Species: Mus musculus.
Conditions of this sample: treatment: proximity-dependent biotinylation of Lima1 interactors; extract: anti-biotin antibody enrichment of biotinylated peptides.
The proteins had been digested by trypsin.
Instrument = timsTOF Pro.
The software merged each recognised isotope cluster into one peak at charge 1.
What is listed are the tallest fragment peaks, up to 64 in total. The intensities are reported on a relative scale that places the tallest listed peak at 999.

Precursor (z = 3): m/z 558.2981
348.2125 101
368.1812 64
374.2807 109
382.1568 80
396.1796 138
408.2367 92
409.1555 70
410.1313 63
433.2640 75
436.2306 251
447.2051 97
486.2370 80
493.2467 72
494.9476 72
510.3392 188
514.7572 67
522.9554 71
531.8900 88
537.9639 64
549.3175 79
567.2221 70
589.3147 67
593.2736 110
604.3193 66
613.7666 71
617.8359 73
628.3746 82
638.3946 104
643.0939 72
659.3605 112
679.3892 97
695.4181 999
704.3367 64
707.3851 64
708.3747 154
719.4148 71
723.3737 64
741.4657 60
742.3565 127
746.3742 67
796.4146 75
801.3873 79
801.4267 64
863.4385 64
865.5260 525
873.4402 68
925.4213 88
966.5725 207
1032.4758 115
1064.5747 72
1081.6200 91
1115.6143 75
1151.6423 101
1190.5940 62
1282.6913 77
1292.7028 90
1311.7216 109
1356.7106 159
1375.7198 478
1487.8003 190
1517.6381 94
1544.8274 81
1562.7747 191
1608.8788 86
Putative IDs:
1. AGGLM[Oxidation]FNTGIGQHILK (99%)
Elemental formula: C74H121N21O21S
Mass error: -2.5 ppm
Cleavages seen: 9 of 15
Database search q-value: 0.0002
From protein: Dimethyladenosine transferase (Dimt1, Q9D0D4)
Position in protein: 25-40
Species: Mus musculus
Observed mass: 1671.872 Da
Residues whose order the peaks leave open: L4-F6, G9-I10, H13-K16
Annotation: 348.2125 [y6^2+], 409.1555 [int. M[Oxidation]FN], 433.2640 [y8^2+], 436.2306 [int. IGQH], 510.3392 [y4], 593.2736 [b6], 638.3946 [y5], 695.4181 [y6], 801.3873 [b9-CH4SO], 801.4267 [y15^2+], 865.5260 [y8], 966.5725 [y9], 1356.7106 [y12-H2O], 1487.8003 [y13], 1544.8274 [y14]